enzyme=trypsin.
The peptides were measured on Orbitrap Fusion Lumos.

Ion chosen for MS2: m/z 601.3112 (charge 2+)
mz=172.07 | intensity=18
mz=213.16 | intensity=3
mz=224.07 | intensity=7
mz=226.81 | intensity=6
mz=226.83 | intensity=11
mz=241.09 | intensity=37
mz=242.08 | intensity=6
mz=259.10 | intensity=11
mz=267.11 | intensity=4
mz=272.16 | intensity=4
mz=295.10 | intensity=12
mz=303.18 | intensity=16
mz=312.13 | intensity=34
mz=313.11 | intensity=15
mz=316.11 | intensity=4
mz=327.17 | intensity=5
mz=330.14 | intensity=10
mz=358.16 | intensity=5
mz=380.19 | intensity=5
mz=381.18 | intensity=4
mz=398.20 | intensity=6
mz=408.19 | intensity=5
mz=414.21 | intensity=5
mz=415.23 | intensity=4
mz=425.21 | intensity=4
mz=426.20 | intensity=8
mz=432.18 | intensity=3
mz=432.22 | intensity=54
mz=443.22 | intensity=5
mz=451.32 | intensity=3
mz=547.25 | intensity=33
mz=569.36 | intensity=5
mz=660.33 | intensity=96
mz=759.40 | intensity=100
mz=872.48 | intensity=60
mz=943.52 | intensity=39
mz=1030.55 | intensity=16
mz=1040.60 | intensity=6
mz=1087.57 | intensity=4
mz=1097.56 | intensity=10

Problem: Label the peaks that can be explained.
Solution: b2 = 172.07; internal-LV = 213.16; b3-H2O = 241.09; b3-NH3 = 242.08; b3 = 259.10; internal-SAL = 272.16; y3 = 303.18; b4-H2O = 312.13; b4-NH3 = 313.11; internal-DEA = 316.11; b4 = 330.14; internal-IDE = 358.16; y4-H2O = 414.21; a5 = 415.23; b5-H2O = 425.21; b5-NH3 = 426.20; y4 = 432.22; b5 = 443.22; y5 = 547.25; y6 = 660.33; y7 = 759.40; y8 = 872.48; y9 = 943.52; y10 = 1030.55; y11 = 1087.57

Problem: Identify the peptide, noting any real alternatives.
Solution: NGSALVIDEAGR
Confidence: 99%
Alternative assignments: none